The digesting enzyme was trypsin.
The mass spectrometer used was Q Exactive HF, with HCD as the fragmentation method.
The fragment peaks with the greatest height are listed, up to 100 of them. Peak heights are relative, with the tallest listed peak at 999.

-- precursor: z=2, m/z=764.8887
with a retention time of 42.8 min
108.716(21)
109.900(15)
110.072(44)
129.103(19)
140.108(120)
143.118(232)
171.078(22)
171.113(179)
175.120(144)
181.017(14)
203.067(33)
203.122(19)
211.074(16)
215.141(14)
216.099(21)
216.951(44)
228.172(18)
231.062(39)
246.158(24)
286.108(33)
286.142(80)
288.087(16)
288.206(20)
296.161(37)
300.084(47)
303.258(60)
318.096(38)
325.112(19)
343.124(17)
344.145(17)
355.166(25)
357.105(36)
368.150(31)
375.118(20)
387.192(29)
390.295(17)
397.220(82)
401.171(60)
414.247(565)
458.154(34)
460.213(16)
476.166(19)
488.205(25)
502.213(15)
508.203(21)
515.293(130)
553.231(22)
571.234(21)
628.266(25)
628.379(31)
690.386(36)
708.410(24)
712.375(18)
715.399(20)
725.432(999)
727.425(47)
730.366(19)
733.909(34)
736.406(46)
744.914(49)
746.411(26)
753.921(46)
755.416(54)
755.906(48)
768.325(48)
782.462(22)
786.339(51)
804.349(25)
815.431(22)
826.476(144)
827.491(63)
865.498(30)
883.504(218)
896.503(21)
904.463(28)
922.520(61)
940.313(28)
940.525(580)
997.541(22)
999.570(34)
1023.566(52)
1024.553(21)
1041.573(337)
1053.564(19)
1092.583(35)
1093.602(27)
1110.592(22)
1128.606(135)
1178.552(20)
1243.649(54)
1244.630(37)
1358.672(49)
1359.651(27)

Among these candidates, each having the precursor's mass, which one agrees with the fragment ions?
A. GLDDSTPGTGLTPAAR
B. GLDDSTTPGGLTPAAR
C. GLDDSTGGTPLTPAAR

Best fit: C
A count of matched b and y ions gives 14 for A, 14 for B and 18 for C.

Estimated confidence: 0.90
Interpreted peaks: 143.118 a2; 171.113 b2; 175.120 y1; 203.067 int(DS); 215.141 int(LT); 216.099 int(TGG); 231.062 int(DD); 246.158 y2; 286.142 b3; 300.084 int(DDS-H2O); 318.096 int(DDS); 344.145 int(LDD); 397.220 y4-NH3; 401.171 b4; 414.247 y4; 488.205 b5; 515.293 y5; 571.234 b6-H2O; 628.266 b7-H2O; 628.379 y6; 708.410 y7-NH3; 725.432 y7; 786.339 b9-H2O; 804.349 b9; 826.476 y8; 865.498 y9-H2O; 883.504 y9; 922.520 y10-H2O; 940.525 y10; 1023.566 y11-H2O; 1024.553 y11-NH3; 1041.573 y11; 1110.592 y12-H2O; 1128.606 y12; 1243.649 y13; 1358.672 y14